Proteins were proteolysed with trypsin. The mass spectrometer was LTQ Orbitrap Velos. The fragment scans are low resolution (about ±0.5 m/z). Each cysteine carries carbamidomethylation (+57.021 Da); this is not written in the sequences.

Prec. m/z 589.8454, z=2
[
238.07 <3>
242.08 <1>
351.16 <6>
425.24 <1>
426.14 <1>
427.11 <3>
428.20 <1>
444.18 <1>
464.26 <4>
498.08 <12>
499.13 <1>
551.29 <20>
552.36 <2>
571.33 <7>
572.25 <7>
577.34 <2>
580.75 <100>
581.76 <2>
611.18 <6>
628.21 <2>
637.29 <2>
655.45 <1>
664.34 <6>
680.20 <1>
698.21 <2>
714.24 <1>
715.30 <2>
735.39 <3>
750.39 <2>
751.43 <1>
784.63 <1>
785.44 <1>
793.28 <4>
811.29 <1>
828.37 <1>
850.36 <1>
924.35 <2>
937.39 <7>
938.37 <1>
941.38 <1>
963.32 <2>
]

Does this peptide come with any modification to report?
Yes. To be listed: a heavy SILAC label on R11.

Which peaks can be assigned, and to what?
| m/z | ion |
|---|---|
| 238.07 | y2 |
| 351.16 | y3 |
| 464.26 | y4 |
| 551.29 | y5 |
| 664.34 | y6 |
| 735.39 | y7 |
| 937.39 | y9 |
| 715.30 | b7 |
| 828.37 | b8 |
| 427.11 | b4-NH3 |
| 498.08 | b5-NH3 |
| 611.18 | b6-NH3 |
| 924.35 | b9-NH3 |
| 580.75 | p-H2O^2 |
| 428.20 | b4-NH3 isotope |
| 499.13 | b5-NH3 isotope |
| 552.36 | y5 isotope |
| 938.37 | y9 isotope |

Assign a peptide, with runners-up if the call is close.
QLSDAISIIGR[Label:13C(6)] (confident)

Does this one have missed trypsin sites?
Missed cleavages: none.

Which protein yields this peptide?
Exportin-2 (CSE1L, P55060), residues 110 to 120.

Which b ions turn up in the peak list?
b7 and b8.